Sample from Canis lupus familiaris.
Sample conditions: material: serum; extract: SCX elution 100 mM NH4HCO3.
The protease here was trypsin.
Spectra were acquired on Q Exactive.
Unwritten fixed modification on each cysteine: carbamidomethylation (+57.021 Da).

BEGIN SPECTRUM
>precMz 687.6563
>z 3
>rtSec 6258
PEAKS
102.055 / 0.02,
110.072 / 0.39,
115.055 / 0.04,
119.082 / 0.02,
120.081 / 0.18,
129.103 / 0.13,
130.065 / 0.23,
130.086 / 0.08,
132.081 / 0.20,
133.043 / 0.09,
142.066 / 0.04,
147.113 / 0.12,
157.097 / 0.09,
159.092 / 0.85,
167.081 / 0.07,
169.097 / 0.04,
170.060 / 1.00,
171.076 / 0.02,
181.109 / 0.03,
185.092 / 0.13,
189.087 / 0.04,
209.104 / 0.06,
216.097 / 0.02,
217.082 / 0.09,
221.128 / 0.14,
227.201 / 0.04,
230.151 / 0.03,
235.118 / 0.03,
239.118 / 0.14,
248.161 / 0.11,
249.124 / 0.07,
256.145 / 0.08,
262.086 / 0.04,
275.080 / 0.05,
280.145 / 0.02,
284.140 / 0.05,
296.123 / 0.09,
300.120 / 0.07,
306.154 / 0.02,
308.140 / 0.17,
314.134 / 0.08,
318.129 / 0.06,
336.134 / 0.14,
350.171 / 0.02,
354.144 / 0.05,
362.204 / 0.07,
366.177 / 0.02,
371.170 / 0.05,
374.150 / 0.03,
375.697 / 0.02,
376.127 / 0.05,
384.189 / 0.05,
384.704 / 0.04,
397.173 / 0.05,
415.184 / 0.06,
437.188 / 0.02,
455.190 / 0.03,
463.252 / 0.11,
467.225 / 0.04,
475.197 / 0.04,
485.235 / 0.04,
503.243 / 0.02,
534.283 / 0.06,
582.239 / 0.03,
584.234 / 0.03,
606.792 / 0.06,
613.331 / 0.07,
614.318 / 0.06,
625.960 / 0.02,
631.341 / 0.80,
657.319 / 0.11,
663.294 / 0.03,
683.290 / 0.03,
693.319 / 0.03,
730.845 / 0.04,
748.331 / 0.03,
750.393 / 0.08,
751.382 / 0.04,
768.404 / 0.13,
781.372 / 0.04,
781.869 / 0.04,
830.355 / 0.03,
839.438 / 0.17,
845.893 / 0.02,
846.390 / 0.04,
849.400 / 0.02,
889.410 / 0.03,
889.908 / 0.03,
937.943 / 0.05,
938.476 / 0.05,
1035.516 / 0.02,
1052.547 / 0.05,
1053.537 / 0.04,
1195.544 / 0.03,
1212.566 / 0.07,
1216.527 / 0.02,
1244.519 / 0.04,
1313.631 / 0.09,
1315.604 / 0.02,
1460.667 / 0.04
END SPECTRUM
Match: WPSETFTCNVAHPATNTK (confidence 99%)
Modified residues: only the fixed ones
Chemical formula: C90H133N25O29S
Calculated monoisotopic mass: 2059.9422 Da
Intensity explained: 69%
Cleavages seen: 16 of 17
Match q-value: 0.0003
Observed mass: 2059.947 Da
Annotated peaks:
mz,ion
159.092,W immonium
631.341,y(6)
110.072,H immonium
120.081,F immonium
839.438,y(8)
221.128,TF-CO internal
768.404,y(7)
185.092,PS internal
129.103,y(1)-H2O
147.113,y(1)
463.252,y(4)
248.161,y(2)
657.319,y(12)(2+)
133.043,C(cam) immonium
217.082,SE internal
296.123,PSE-H2O internal
157.097,PS-CO internal
1313.631,y(12)
130.086,y(1)-NH3
256.145,a(2)
314.134,PSE internal
750.393,y(7)-H2O
613.331,y(6)-H2O
300.120,SET-H2O internal
362.204,y(3)
1212.566,y(11)
249.124,TF internal
167.081,PS-H2O internal
415.184,PSET internal
209.104,AH internal
534.283,y(5)
614.318,y(6)-NH3
606.792,y(11)(2+)
318.129,SET internal
371.170,b(3)
1052.547,y(10)
275.080,CN internal
384.189,PATN internal
937.943,y(17)(2+)
284.140,b(2)
376.127,TCN internal
751.382,y(7)-NH3
730.845,y(13)(2+)
781.869,y(14)(2+) 13C
475.197,TCNV internal
169.097,PA internal
781.372,y(14)(2+)
262.086,TC internal
485.235,PATNT internal
384.704,y(7)(2+)
189.087,SE-CO internal
889.908,y(16)(2+) 13C
230.151,y(2)-H2O
1195.544,y(11)-NH3
235.118,HP internal
374.150,CNV internal
181.109,AH-CO internal
889.410,y(16)(2+)
748.331,b(6)
663.294,PSETFT internal
216.097,TN internal
350.171,TFT internal
102.055,E immonium
306.154,AHP internal
375.697,y(7)-H2O(2+)
1035.516,y(10)-NH3
845.893,y(15)(2+)